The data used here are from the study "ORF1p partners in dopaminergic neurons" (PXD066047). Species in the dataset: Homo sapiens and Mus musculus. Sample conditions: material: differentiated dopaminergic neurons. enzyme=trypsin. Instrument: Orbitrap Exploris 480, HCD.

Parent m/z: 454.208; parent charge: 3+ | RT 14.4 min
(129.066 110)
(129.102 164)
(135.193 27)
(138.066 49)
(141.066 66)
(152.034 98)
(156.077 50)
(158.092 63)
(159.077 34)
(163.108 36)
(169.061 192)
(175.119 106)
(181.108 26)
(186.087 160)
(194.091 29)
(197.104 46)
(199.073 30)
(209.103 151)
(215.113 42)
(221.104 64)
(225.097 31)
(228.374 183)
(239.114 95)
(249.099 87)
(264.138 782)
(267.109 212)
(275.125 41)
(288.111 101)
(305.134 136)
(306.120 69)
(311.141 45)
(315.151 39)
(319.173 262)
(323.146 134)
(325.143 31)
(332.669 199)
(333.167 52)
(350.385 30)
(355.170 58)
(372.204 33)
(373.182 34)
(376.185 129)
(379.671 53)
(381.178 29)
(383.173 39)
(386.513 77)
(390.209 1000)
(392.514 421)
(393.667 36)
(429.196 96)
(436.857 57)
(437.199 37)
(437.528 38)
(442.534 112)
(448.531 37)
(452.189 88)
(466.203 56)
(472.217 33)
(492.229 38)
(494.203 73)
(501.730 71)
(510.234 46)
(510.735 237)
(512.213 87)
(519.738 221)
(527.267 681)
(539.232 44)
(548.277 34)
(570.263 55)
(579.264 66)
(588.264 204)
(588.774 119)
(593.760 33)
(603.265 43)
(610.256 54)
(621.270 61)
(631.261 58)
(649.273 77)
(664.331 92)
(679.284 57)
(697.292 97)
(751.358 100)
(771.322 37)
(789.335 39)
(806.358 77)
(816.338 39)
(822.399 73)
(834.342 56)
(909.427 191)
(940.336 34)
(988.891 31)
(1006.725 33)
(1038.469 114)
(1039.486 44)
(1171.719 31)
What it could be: {"GQHESASHHASGR": "99%"}
Formula: C53H81N23O20
Cleavages seen: 10 of 12
From protein: Hornerin (HRNR, Q86YZ3)
Protein's organism: Homo sapiens
Termini: one end was not made by the enzyme
Order not fixed by the main ion series: G1-Q2, S11-G12
Fragment assignments:
390.209: y4
264.138: y5^2+
527.267: y5
392.514: y11^3+
319.173: y3
510.735: y10-18^2+
519.738: y10^2+
267.109: internal HE
588.264: y11^2+
332.669: y6^2+
169.061: b2-17
909.427: y9
186.087: b2
209.103: internal HA
305.134: b3-18
323.146: b3
376.185: y7^2+
1038.469: y10
175.119: y1
751.358: y7
697.292: b7
239.114: internal HE-28
664.331: y6
452.189: b4
249.099: internal HE-18
806.358: a8
822.399: y8
306.120: b3-17
579.264: y11-18^2+
141.066: internal SA-18
158.092: a2
679.284: b7-18
834.342: b8
610.256: b6
197.104: internal SH-28
215.113: y2-17
275.125: internal HH
816.338: b8-18
448.531: p-17^3+
159.077: internal SA
373.182: y4-17
593.760: b12^2+
372.204: y4-18
225.097: internal SH
181.108: internal HA-28